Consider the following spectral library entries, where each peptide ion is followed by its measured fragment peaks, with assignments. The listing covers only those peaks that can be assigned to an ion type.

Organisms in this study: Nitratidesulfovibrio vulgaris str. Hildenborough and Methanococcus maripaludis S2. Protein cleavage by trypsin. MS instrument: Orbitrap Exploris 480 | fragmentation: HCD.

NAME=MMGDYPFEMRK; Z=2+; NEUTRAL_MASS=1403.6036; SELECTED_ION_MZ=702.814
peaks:
104.0532;200 [Imm-M]
129.1027;79 [y1-H2O]
136.0762;104 [Imm-Y]
147.1136;25 [y1]
235.0943;393 [a2]
263.0893;185 [b2]
303.2150;22 [y2]
304.0972;160 [int(MGD)]
320.1112;63 [b3]
336.1206;43 [int(GDY)]
404.2142;130 [y6++]
434.2561;98 [y3]
435.1387;198 [b4]
467.1612;62 [int(MGDY)]
485.7459;118 [y7++]
563.2983;54 [y4]
570.2072;89 [a5]
571.7712;86 [y9++]
598.1985;30 [b5]
637.2908;115 [y10++]
661.3106;29 [int(PFEMR)]
710.3701;98 [y5]
789.4131;21 [y6-H2O]
790.3962;47 [y6-NH3]
807.4212;999 [y6]
970.4855;415 [y7]
1085.5103;90 [y8]
1125.5111;35 [y9-NH3]
1142.5339;651 [y9]
1273.5786;143 [y10]
Reliability: 0.99

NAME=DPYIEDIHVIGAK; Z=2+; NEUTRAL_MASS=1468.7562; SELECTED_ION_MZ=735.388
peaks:
110.0714;145 [Imm-H]
129.1025;611 [y1-H2O]
130.0865;117 [y1-NH3]
136.0759;969 [Imm-Y]
147.1132;225 [y1]
185.0923;305 [a2]
213.0877;351 [b2]
218.1504;81 [y2]
233.1295;115 [int(PY-CO)]
261.1250;131 [int(PY)]
275.1719;204 [y3]
376.1493;735 [b3]
388.2576;201 [y4]
461.2425;79 [a4]
487.3250;149 [y5]
489.2367;161 [b4]
618.2805;79 [b5]
624.3872;234 [y6]
629.3481;89 [y11++]
677.8724;228 [y12++]
726.3878;163 [precursor-H2O++]
737.4749;159 [y7]
852.5005;281 [y8]
963.5329;100 [y9-H2O]
981.5385;999 [y9]
1094.6244;566 [y10]
1257.6865;254 [y11]
Reliability: 0.99

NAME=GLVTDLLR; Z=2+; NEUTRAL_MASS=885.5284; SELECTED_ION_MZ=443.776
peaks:
143.1184;526 [a2]
171.1135;241 [b2]
173.1290;58 [int(VT-CO)]
175.1197;83 [y1]
201.1243;62 [int(VT)]
270.1824;41 [b3]
271.1786;22 [y2-NH3]
288.2045;22 [y2]
309.1855;10 [y5++]
316.1514;10 [int(VTD)]
330.1670;24 [int(TDL)]
349.7154;30 [y6-H2O++]
358.7187;11 [y6++]
384.2632;12 [y3-NH3]
401.2892;200 [y3]
434.7723;16 [precursor-H2O++]
516.3162;280 [y4]
600.3378;20 [y5-NH3]
617.3641;999 [y5]
698.4222;57 [y6-H2O]
716.4332;669 [y6]
Reliability: 0.99

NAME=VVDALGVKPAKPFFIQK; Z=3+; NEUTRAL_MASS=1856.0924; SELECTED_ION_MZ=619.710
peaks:
120.0811;32 [Imm-F]
129.1027;484 [y1-H2O]
130.0873;32 [y1-NH3]
147.1131;80 [y1]
157.1342;48 [int(AL-CO)]
171.1498;890 [a2]
185.1296;36 [int(AL)]
187.0720;53 [int(DA)]
199.1449;261 [b2]
215.1042;31 [int(VD)]
242.1512;38 [int(IQ)]
257.1616;54 [y2-H2O]
258.1452;90 [y2-NH3]
275.1724;84 [y2]
286.1408;82 [int(VDA)]
297.1935;61 [int(KPA)]
300.1562;67 [int(DAL)]
314.1726;187 [b3]
385.2092;90 [b4]
388.2561;53 [y3]
390.2284;99 [y6++]
392.1982;51 [int(PFF)]
399.2255;54 [int(VDAL)]
505.2829;39 [int(PFFI)]
535.3254;56 [y4]
538.3222;73 [y9++]
553.6603;30 [y15+++]
555.3200;37 [b6]
586.6851;40 [y16+++]
602.3702;116 [y10++]
680.4147;252 [y12++]
682.3936;40 [y5]
736.9565;198 [y13++]
772.4759;188 [y14++]
779.4488;257 [y6]
829.9888;999 [y15++]
907.5452;30 [y7]
1075.6348;525 [y9]
1203.7317;113 [y10]
1359.8226;36 [y12]
Reliability: 0.99

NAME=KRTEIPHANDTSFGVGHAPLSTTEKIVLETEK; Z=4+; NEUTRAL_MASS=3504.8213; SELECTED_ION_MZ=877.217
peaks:
110.0715;299 [Imm-H]
129.1023;259 [y1-H2O]
147.1131;175 [y1]
377.2048;187 [y3]
431.7498;371 [b7++]
467.2676;418 [b8++]
515.2969;116 [b4]
524.2903;188 [b9++]
581.8021;340 [b10++]
616.6450;627 [b17+++]
619.3301;131 [y5]
628.3803;271 [b5]
632.3257;185 [b11++]
640.3235;913 [b18+++]
675.8423;141 [b12++]
710.3683;199 [b20+++]
718.4025;217 [y6]
749.3798;150 [b13++]
777.8876;181 [b14++]
794.4490;755 [y14++]
827.4231;247 [b15++]
829.9615;309 [y15++]
831.4848;207 [y7]
855.9301;551 [b16++]
862.4792;153 [b7]
872.7149;395 [precursor-H2O++++]
872.9635;999 [precursor-NH3++++]
873.2120;941 [precursor-NH3++++ isotope]
924.4684;358 [b17++]
927.0056;254 [y17++]
930.1511;106 [b26+++]
959.9735;667 [b18++]
1005.0584;191 [y19++]
1078.5839;157 [y20++]
1122.1156;166 [y21++]
1172.6279;159 [y22++]
1189.6768;105 [y10]
1287.1805;208 [y24++]
1322.6912;201 [y25++]
1377.7570;124 [y12]
1587.8883;406 [y14]
Reliability: 0.99

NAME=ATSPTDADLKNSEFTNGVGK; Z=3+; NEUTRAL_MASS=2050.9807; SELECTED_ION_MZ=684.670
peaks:
120.0812;65 [Imm-F]
129.1027;459 [y1-H2O]
145.0977;474 [a2]
147.1133;105 [y1]
155.0821;459 [b2-H2O]
157.0976;195 [int(GV)]
171.0775;81 [int(TS-H2O)]
171.1133;102 [int(PT-CO)]
173.0927;405 [b2]
185.0928;173 [int(SP)]
186.1243;63 [y2-H2O]
189.0872;63 [int(TS)]
199.1086;107 [int(PT)]
204.1352;384 [y2]
242.1146;521 [b3-H2O]
303.2048;65 [y3]
314.1367;105 [int(PTD)]
360.2260;141 [y4]
401.1696;68 [int(SPTD)]
474.2700;122 [y5]
500.2002;255 [int(PTDAD)]
575.3164;236 [y6]
590.8019;107 [y11++]
598.2978;804 [y17+++]
613.2862;106 [int(PTDADL)]
647.3486;331 [y12++]
704.8595;103 [y13++]
722.3875;364 [y7]
740.3784;272 [y14++]
789.3743;81 [y15-NH3++]
797.8922;427 [y15++]
839.4139;119 [y16-H2O++]
839.9081;142 [y16-NH3++]
848.4182;547 [y16++]
851.4279;189 [y8]
887.9385;107 [y17-H2O++]
888.4357;169 [y17-NH3++]
896.9452;999 [y17++]
931.4627;100 [y18-H2O++]
931.9507;174 [y18-NH3++]
938.4626;281 [y9]
940.4607;787 [y18++]
1035.4852;64 [y10-NH3]
1052.5081;465 [y10]
1180.6016;163 [y11]
1293.6931;92 [y12]
Reliability: 0.99